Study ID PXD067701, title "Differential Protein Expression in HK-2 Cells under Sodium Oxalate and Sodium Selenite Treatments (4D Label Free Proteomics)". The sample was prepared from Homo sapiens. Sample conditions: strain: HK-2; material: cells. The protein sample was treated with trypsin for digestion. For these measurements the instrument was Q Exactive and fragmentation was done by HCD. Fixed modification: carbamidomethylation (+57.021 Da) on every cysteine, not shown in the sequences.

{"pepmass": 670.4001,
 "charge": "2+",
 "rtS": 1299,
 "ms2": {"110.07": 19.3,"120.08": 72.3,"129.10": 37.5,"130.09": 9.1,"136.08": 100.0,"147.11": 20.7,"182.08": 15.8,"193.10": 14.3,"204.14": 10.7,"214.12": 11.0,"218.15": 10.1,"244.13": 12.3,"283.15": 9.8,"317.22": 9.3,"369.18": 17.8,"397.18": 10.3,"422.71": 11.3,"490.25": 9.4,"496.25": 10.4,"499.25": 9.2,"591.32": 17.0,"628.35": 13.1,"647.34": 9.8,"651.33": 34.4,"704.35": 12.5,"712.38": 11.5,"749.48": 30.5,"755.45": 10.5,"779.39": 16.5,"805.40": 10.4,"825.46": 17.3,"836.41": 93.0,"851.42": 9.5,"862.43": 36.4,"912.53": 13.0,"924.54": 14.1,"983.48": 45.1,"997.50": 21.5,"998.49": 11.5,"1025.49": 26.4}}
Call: LADKYPVVHIGK (prob. 0.90)
Error: +14.7 ppm | Explained intensity: 31% | Bond coverage: 5 of 11 | From protein: Procollagen-lysine,2-oxoglutarate 5-dioxygenase 2 (PLOD2, O00469) | Position in protein: 150-161 | Organism: Homo sapiens | Observed mass: 1338.786 Da | Order not fixed by the main ion series: L1-K4, P6-H9
Assignments: Y immonium at 136.08, y(1)-H2O at 129.10, y(7) at 749.48, y(1) at 147.11, H immonium at 110.07, b(5) at 591.32, y(8) at 912.53, y(2) at 204.14, y(3) at 317.22, y(1)-NH3 at 130.09